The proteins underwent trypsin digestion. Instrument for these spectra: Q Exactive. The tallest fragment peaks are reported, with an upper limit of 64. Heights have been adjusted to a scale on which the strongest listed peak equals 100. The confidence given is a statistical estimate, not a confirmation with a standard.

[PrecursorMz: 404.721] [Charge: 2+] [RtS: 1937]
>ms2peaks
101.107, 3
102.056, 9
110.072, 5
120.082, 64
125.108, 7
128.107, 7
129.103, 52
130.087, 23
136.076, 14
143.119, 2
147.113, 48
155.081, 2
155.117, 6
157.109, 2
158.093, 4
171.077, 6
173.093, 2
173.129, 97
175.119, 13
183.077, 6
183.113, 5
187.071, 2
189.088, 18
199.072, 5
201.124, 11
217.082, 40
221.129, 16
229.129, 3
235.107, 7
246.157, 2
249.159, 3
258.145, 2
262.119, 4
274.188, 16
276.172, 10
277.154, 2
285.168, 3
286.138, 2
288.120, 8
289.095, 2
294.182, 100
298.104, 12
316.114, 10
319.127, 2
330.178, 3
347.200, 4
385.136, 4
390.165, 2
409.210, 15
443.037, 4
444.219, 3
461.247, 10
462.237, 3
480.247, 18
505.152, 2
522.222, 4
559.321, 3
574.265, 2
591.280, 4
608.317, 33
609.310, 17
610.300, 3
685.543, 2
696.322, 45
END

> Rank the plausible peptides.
{"SIFNTAR": "confident"}

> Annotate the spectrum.
120.082 -> immonium F; 157.109 -> y1-18; 158.093 -> y1-17; 173.129 -> a2; 175.119 -> y1; 183.113 -> b2-18; 201.124 -> b2; 229.129 -> y2-17; 246.157 -> y2; 461.247 -> y4; 462.237 -> b4; 608.317 -> y5

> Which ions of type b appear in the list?
b2 and b4.

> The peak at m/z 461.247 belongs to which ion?
The ion y4 accounts for m/z 461.247: the last 4 residues (NTAR), charge 1+.

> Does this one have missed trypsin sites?
The peptide contains none.